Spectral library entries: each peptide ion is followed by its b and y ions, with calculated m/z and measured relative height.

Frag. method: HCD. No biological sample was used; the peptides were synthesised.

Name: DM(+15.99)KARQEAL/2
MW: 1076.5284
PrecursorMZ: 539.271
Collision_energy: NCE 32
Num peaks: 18
132.10 240 y1
203.14 210 y2
263.07 240 b2
332.18 10 y3
373.68 60 b6++
391.16 20 b3
408.24 400 y7++
438.21 390 b7++
462.20 40 b4
473.72 480 b8++
481.76 649 y8++
616.34 290 y5
618.30 80 b5
687.38 999 y6
746.36 60 b6
815.47 969 y7
875.40 170 b7
946.44 120 b8

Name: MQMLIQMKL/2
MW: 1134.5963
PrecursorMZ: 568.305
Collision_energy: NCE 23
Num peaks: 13
132.10 50 y1
260.11 659 b2
260.20 120 y2
391.15 180 b3
391.24 70 y3
502.79 120 y8++
504.23 140 b4
519.30 160 y4
617.31 130 b5
632.38 210 y5
745.46 250 y6
876.50 999 y7
1004.56 150 y8

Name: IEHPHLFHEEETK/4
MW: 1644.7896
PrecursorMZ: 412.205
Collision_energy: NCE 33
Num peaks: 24
147.11 529 y1
243.13 110 b2
248.16 999 y2
307.66 40 b5++
377.20 120 y3
380.19 210 b3
386.68 350 y6++
390.52 70 y9+++
422.88 110 y10+++
460.21 120 y7++
468.56 130 y11+++
506.25 440 y4
516.75 90 y8++
570.78 70 b9++
585.28 659 y9++
614.30 210 b5
633.81 869 y10++
635.29 559 y5
727.39 30 b6
772.35 480 y6
874.46 70 b7
919.42 529 y7
1032.50 480 y8
1169.56 70 y9

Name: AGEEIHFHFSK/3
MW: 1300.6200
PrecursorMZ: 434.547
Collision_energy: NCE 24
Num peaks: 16
129.07 130 b2
147.11 40 y1
234.14 60 y2
258.11 20 b3
333.17 10 y5++
381.21 80 y3
401.70 70 y6++
458.25 100 y7++
518.27 50 y4
522.77 130 y8++
587.29 260 y9++
615.80 999 y10++
665.34 90 y5
802.40 90 y6
915.48 20 y7
1044.53 10 y8

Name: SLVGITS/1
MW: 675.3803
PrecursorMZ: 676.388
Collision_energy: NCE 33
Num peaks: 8
201.12 769 b2
207.10 490 y2
300.19 280 b3
320.18 20 y3
357.21 999 b4
470.30 160 b5
476.27 50 y5
571.34 70 b6

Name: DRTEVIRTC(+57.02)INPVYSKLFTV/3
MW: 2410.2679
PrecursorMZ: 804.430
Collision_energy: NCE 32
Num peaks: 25
118.09 30 y1
219.13 370 y2
272.14 40 b2
366.20 90 y3
373.18 20 b3
435.74 40 b7++
479.29 10 y4
486.27 40 b8++
502.23 50 b4
527.30 10 y9++
566.28 80 b9++
601.29 30 b5
607.38 30 y5
622.82 100 b10++
679.85 809 b11++
714.38 40 b6
728.37 110 b12++
771.41 80 y13++
777.91 999 b13++
857.48 30 y7
859.44 959 b14++
902.95 829 b15++
967.00 739 b16++
1023.54 150 b17++
1097.08 50 b18++

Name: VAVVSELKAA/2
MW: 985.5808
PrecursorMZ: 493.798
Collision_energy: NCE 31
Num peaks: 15
161.09 110 y2
171.11 999 b2
270.18 679 b3
289.19 250 y3
359.21 40 y7++
369.25 60 b4
402.27 160 y4
408.74 40 y8++
531.31 90 y5
585.32 30 b6
618.35 829 y6
717.41 539 y7
816.48 410 y8
887.52 180 y9
897.54 30 b9

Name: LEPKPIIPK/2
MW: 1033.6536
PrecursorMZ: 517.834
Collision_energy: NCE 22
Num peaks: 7
243.13 260 b2
244.17 150 y2
396.77 999 y7++
461.29 20 y8++
567.39 40 y5
791.50 70 b7
792.53 230 y7

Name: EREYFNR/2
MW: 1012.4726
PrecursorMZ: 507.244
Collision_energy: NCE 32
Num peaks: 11
175.12 354 y1
286.15 114 b2
289.16 126 y2
415.19 114 b3
436.23 253 y3
442.72 999 y6++
578.26 215 b4
599.29 367 y4
725.33 228 b5
728.34 569 y5
839.37 240 b6

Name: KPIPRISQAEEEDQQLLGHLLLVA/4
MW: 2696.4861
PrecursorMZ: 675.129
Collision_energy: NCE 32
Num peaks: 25
189.12 330 y2
226.15 30 b2
302.21 20 y3
339.24 70 b3
460.79 40 b8++
496.31 50 b9++
498.59 20 b13+++
560.83 130 b10++
583.96 40 b15+++
625.35 160 b11++
689.87 190 b12++
722.46 20 y7
724.05 899 b19+++
747.38 240 b13++
761.74 999 b20+++
799.44 599 b21+++
811.41 160 b14++
837.13 100 b22+++
875.44 170 b15++
931.98 100 b16++
988.53 90 b17++
1017.04 140 b18++
1085.57 50 b19++
1142.11 50 b20++
1198.65 80 b21++

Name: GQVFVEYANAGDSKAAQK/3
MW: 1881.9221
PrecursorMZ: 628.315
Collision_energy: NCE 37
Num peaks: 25
147.11 70 y1
186.09 999 b2
275.17 30 y2
285.16 200 b3
346.21 100 y3
402.71 10 y8++
417.25 110 y4
432.22 20 b4
438.23 30 y9++
495.25 50 y10++
530.77 60 y11++
531.29 20 b5
545.34 40 y5
612.30 70 y12++
632.37 140 y6
676.83 50 y13++
726.36 30 y14++
747.40 50 y7
799.89 10 y15++
804.42 210 y8
875.46 130 y9
989.50 150 y10
1060.54 130 y11
1223.60 70 y12
1352.64 40 y13

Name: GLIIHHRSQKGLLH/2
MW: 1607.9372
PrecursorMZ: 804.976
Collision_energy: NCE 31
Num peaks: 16
156.08 999 y1
269.16 270 y2
284.20 230 b3
439.27 170 y4
534.34 230 b5
585.85 130 b10++
606.84 190 y10++
663.38 210 y11++
670.90 300 b12++
671.40 230 b6
727.44 959 b13++
938.55 120 y8
1075.61 260 y9
1170.69 200 b10
1212.67 220 y10
1340.79 160 b12